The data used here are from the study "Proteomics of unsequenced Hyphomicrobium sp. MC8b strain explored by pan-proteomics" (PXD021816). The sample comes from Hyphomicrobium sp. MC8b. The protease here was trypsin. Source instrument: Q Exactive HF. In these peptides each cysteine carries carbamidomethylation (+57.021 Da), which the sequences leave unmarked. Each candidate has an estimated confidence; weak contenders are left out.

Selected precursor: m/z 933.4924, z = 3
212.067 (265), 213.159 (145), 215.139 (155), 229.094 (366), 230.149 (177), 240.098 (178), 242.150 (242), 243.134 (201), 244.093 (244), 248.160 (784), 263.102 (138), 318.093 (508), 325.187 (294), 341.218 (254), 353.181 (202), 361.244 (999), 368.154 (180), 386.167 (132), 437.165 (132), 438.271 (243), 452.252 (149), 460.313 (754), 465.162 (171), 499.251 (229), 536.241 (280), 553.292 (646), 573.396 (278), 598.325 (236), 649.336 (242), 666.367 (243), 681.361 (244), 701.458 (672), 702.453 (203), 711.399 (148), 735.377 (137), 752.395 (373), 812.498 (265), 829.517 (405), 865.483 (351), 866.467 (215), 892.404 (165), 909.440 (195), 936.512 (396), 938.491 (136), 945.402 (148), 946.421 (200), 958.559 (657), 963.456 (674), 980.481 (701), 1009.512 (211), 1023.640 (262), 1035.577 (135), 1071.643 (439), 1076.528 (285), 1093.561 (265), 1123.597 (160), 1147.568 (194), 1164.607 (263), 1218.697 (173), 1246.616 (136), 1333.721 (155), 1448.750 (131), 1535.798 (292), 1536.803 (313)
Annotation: 248.160: y2, 361.244: y3, 460.313: y4, 573.396: y5, 701.458: y7, 829.517: y8, 958.559: y9, 1071.643: y10, 1218.697: y11, 1333.721: y12, 1448.750: y13, 1535.798: y14, 1123.597: y21^2, 229.094: b2, 666.367: b7, 909.440: b9, 980.481: b10, 1093.561: b11, 1164.607: b12, 230.149: y2-18, 812.498: y8-17, 936.512: y18-18^2, 212.067: b2-17, 536.241: b6-17, 649.336: b7-17, 892.404: b9-17, 963.456: b10-17, 1076.528: b11-17, 1147.568: b12-17, 213.159: int. IV, 215.139: int. LT, 242.150: int. GAI, 243.134: int. LE, 244.093: int. DQ, 263.102: int. DF, 318.093: int. SDD, 325.187: int. PGGL, 341.218: int. GGLL, 386.167: int. EQGA, 438.271: int. PGGLL, 465.162: int. SDDF, 1536.803: y14 isotope
Rank 1: NNPGGLLDQAIAVSDDFLEQGAIVLTK
Estimated confidence: high
Lower-ranked matches: none
Theoretical neutral mass: 2797.4498 Da; Precursor neutral mass: 2797.455 Da; Stretches of unproven order: P3-L6, D8-Q9, G21-A22, T26-K27